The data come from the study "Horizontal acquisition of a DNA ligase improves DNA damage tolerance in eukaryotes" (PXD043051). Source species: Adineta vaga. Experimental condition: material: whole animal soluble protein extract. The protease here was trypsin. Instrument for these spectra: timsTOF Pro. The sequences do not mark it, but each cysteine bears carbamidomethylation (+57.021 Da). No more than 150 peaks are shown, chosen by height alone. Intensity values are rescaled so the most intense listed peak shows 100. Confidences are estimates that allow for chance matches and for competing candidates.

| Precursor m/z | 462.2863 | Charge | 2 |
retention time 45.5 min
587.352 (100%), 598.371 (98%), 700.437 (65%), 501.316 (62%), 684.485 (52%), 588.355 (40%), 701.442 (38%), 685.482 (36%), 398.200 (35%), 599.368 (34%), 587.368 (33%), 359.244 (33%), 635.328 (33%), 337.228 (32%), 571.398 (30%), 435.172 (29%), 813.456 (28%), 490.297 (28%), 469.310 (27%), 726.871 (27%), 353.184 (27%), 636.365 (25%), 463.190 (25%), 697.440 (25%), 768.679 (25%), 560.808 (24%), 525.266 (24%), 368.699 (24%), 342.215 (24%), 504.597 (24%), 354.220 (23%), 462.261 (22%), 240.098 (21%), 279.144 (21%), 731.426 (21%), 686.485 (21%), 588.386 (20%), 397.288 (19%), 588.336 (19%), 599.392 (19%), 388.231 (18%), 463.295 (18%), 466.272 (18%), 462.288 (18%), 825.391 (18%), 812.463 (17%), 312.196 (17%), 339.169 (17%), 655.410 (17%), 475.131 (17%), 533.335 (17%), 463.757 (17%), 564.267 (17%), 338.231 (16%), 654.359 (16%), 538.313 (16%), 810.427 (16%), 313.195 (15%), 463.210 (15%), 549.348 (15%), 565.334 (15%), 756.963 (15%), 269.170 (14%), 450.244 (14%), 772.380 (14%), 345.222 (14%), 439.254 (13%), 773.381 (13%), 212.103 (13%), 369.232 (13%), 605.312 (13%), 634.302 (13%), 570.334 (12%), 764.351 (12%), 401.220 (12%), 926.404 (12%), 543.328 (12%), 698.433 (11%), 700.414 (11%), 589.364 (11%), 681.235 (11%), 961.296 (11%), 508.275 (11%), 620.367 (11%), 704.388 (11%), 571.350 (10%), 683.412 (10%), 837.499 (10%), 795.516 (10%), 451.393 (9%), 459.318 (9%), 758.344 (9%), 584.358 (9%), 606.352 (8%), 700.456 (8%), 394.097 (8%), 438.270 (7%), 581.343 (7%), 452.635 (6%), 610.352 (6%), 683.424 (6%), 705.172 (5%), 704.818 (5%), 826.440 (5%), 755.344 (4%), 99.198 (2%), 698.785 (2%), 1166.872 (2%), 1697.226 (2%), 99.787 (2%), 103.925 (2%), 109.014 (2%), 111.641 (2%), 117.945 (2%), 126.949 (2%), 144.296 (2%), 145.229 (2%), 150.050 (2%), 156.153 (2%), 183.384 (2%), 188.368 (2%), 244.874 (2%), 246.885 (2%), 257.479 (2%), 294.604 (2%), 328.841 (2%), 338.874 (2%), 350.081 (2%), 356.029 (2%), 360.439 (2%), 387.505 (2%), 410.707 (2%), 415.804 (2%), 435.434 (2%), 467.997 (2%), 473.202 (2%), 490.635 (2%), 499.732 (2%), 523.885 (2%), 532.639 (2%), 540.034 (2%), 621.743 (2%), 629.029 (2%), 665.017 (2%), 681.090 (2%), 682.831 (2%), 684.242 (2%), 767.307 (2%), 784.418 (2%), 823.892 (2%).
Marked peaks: no assignments
Interpretation: unassigned